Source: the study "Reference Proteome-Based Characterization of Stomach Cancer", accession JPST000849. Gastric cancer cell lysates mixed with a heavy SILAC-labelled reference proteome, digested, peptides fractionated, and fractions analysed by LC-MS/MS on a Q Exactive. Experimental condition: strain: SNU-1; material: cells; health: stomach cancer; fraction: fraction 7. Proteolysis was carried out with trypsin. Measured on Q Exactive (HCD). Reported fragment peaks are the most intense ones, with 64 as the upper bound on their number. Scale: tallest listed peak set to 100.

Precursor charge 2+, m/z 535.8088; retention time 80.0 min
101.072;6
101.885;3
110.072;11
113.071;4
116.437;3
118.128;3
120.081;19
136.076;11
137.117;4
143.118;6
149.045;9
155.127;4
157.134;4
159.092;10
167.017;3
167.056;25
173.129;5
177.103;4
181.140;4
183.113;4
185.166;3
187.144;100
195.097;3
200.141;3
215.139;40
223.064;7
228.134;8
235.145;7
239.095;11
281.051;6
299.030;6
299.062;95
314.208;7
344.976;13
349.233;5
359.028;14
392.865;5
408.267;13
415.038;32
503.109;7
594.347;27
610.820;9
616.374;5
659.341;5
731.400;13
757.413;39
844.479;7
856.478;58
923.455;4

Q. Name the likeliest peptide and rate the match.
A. TIVYWGIGR[Label:13C(6)], probability 99%

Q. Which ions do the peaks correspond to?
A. imm. Y at 136.076, imm. W at 159.092, y1 at 181.140, a2 at 187.144, b2 at 215.139, internal GIG at 228.134, b3 at 314.208, y4 at 408.267, y5 at 594.347, y6 at 757.413, y7 at 856.478

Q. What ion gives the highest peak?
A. Ion a2 is the peak at m/z 187.144: the first 2 residues (TI), charge 1+, minus CO.

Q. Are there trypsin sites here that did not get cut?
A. No missed sites.

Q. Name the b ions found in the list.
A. b2 and b3.